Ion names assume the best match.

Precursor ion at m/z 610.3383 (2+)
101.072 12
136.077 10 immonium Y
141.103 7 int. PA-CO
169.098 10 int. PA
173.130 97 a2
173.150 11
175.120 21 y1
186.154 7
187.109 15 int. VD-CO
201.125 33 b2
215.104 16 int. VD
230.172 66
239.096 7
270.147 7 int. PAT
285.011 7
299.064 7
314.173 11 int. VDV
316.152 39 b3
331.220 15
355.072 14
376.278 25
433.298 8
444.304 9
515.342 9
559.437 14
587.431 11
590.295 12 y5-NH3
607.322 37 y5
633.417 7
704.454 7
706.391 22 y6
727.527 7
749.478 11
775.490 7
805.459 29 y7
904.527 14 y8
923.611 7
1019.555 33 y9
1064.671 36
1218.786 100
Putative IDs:
1) TVDVVVPATYR (prob. 0.99)
PTMs: none | Theoretical neutral mass: 1218.6608 Da | Matched intensity: 50% | Source protein: Polyisoprenoid-binding protein (H16_A3122, Q0K724) | Residues: 132-142

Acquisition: The sample is from Cupriavidus necator H16. Sample details: strain: H16; material: cells. enzyme=trypsin. Instrument of acquisition: Q Exactive. These are deconvoluted peaks, so an ion of higher charge, the precursor included, can appear at its 1+ m/z.